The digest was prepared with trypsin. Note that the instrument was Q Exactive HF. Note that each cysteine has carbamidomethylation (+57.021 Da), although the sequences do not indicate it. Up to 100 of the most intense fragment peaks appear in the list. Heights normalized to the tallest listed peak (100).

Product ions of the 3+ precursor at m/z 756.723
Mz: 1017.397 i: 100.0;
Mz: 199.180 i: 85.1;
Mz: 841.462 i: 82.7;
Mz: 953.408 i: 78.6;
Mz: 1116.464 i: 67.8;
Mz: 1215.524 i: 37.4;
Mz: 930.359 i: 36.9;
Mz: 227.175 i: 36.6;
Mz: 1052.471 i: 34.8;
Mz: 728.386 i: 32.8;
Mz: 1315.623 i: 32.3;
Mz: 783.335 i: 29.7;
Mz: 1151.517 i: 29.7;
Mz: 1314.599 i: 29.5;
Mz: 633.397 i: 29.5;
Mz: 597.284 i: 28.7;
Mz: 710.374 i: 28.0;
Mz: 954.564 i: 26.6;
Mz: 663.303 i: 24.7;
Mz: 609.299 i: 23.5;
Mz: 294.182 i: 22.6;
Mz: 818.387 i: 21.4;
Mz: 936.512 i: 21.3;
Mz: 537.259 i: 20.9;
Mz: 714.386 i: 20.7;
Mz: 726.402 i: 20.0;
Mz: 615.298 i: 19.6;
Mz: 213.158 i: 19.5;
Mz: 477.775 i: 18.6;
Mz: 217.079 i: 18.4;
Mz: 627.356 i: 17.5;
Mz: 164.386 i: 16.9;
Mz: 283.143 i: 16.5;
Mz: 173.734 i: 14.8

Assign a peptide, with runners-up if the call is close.
ILSEEGLVIVVVSM[+15.9949]DMNEFK - good; alternatively ILSEEGLVIVVVSMDM[+15.9949]NEFK - speculative
Too few site-determining ions to place the modification firmly.

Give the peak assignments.
a2 (199.180), int(LV) (213.158), int(SE) (217.079), b2 (227.175), y2 (294.182), y4 (537.259), y6 (783.335), b8 (841.462), y7 (930.359), b9 (954.564), y8 (1017.397), y9-CH4SO (1052.471), y9 (1116.464), y10 (1215.524), y11 (1314.599)

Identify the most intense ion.
At m/z 1017.397: y8, corresponding to the last 8 residues (SMDMNEFK), charge 1+.

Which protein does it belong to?
Ribonuclease J (rnj, A0ABM5LVU7), residues 460 to 479.

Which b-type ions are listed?
b2, b8 and b9.